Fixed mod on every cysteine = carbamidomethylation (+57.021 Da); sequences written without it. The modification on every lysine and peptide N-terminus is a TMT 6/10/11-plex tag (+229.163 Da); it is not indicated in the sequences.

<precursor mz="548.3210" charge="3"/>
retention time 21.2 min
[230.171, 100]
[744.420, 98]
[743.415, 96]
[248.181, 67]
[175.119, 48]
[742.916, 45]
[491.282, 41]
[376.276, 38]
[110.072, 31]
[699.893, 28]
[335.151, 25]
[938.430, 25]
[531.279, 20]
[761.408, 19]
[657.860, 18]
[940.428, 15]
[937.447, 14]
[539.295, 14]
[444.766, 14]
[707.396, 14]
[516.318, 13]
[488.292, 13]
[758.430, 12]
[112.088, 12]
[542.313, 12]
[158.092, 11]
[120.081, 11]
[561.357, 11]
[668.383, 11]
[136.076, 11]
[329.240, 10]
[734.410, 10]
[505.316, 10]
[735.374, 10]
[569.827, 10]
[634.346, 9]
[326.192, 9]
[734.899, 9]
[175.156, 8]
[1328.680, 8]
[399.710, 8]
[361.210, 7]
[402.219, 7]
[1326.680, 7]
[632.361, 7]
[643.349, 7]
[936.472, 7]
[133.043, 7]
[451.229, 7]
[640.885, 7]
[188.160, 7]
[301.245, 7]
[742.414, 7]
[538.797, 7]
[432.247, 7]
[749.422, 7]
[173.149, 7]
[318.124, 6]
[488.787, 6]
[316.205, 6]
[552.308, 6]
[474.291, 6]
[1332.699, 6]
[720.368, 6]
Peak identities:
133.043 → Imm-C(cam)
136.076 → Imm-Y
230.171 → intact tag
301.245 → a1
329.240 → b1
376.276 → y1
488.292 → b4^2
505.316 → y2
542.313 → parent-H2O^3
569.827 → b5^2
634.346 → b6^2
657.860 → y6^2
668.383 → y3
940.428 → y5-NH3
Suggested sequence: VKCEYEK (0.90)
Mods: only the fixed ones
Molecular formula: C65[13C]12H126N13[15N]3O20S
Mass error: +2.6 ppm
Share of listed intensity explained: 24%
Bonds covered: 4 of 6
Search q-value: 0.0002
Neutral mass: 1641.941 Da
Order not fixed by the main ion series: K2-E4

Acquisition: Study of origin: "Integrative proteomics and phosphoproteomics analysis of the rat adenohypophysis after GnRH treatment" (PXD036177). Source species: Rattus norvegicus. Recorded for this sample: material: adenohypophysis; multiplexed conditions: negative control and GnRH (gonadorelin) treated. Protease for the digest: trypsin. MS instrument: Q Exactive HF | fragmentation: HCD.